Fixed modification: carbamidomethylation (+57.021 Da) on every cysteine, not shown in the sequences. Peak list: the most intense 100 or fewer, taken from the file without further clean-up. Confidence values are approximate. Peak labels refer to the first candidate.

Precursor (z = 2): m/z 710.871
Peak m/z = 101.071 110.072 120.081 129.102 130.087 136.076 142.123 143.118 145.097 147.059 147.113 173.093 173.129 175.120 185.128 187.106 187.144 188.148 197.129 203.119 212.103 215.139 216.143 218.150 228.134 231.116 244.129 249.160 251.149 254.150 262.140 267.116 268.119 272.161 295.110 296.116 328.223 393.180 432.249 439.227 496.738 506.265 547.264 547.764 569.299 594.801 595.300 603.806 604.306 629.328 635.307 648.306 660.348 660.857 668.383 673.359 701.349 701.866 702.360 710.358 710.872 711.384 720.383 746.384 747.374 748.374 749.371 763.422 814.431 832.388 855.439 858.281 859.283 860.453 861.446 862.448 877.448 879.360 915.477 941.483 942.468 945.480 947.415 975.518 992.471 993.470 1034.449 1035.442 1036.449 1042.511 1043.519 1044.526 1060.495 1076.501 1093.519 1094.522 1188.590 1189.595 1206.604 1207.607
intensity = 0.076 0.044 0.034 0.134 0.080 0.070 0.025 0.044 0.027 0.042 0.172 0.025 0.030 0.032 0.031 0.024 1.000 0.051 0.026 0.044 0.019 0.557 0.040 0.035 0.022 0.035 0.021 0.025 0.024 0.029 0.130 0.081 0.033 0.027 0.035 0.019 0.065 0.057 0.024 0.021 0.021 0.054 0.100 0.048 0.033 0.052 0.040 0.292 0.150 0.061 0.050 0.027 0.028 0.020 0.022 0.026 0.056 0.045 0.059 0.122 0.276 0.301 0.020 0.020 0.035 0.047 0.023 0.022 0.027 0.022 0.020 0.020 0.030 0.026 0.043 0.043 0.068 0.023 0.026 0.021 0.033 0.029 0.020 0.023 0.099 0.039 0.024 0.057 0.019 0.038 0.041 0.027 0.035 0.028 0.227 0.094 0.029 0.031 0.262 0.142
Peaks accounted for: y1 = 147.11; y2 = 262.14; y3 = 393.18; y4 = 506.27; y5 = 635.31; y7 = 877.45; y7++ = 439.23; y8 = 992.47; y8++ = 496.74; y9 = 1093.52; y9++ = 547.26; y10 = 1206.60; y10++ = 603.81; y11++ = 660.35; b2 = 215.14; b3 = 328.22; b8 = 915.48; y1-H2O = 129.10; y1-NH3 = 130.09; y2-H2O = 244.13; y9-NH3 = 1076.50; y10-H2O = 1188.59; y10-H2O++ = 594.80; b2-H2O = 197.13; a2 = 187.14; p-H2O++ = 701.87; p-NH3++ = 702.36; p++ = 710.87; a2 isotope = 188.15; b2 isotope = 216.14; y9++ isotope = 547.76; y10-H2O++ isotope = 595.30; y10++ isotope = 604.31; y8 isotope = 993.47; y9 isotope = 1094.52; y10-H2O isotope = 1189.60; y10 isotope = 1207.61
ID: TILTDNKELMDK
ID confidence: confident, 99%
Formula: C60H105N15O22S
Calculated monoisotopic mass: 1419.7279 Da
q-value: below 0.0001
Species: Ectocarpus siliculosus

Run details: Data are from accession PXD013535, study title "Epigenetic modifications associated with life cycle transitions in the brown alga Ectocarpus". Origin (species): Ectocarpus siliculosus. Sample details: strain: Ec32; material: histones from isolated nuclei; extract: acid-extracted histones, SDS-PAGE gel band, protease digest. Protein cleavage by trypsin. The peptide ions were fragmented by HCD; the mass spectrometer was Q Exactive HF-X.